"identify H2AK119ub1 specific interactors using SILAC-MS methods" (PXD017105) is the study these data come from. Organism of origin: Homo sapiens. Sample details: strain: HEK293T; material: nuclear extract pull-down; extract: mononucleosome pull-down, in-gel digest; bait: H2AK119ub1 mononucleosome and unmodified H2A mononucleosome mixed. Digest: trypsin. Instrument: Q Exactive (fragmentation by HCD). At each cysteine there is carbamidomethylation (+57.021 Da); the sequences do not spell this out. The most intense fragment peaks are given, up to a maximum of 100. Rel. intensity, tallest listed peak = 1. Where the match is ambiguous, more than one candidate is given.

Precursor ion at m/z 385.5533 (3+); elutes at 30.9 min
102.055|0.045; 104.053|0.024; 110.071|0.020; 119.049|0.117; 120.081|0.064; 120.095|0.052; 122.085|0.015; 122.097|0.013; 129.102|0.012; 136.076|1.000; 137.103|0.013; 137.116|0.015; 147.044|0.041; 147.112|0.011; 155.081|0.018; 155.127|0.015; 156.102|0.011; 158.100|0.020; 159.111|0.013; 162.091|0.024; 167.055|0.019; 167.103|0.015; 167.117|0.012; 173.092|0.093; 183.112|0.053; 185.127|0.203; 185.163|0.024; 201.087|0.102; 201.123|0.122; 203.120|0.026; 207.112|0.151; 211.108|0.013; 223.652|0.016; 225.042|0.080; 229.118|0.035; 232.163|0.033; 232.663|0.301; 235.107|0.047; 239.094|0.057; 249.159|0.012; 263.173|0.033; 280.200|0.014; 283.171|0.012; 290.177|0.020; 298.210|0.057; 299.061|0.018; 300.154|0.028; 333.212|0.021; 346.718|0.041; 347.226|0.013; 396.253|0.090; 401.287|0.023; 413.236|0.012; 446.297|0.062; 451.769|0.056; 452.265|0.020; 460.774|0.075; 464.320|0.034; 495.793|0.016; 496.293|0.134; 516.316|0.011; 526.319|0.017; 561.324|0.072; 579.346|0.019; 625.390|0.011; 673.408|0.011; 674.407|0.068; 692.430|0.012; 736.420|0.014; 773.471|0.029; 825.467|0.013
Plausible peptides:
  YAEVLDLR(+10.01)R(+10.01) (99%)
Chemical formula: C38[13C]12H83N7[15N]8O15
Calculated monoisotopic mass: 1153.6358 Da
Precursor error: +1.9 ppm
Share of listed intensity explained: 67%
Cleavages seen: 7 of 8
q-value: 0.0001
Species: Homo sapiens
Precursor neutral mass: 1153.638 Da
Order not fixed by the main ion series: L7-R8
Fragment ions: 102.055 is Imm-E, 136.076 is Imm-Y, 167.117 is y1-H2O, 173.092 is internal-AE-CO, 185.127 is y1, 201.087 is internal-AE, 201.123 is internal-EV-CO, 207.112 is a2, 211.108 is internal-EV-H2O, 229.118 is internal-EV, 232.663 is y3²⁺, 235.107 is b2, 280.200 is internal-LR(+10.01), 290.177 is y4²⁺, 300.154 is internal-AEV, 346.718 is y5²⁺, 396.253 is y6²⁺, 413.236 is internal-AEVL, 451.769 is y7-H2O²⁺, 452.265 is y7-NH3²⁺, 460.774 is y7²⁺, 464.320 is y3, 496.293 is y8²⁺, 579.346 is y4, 692.430 is y5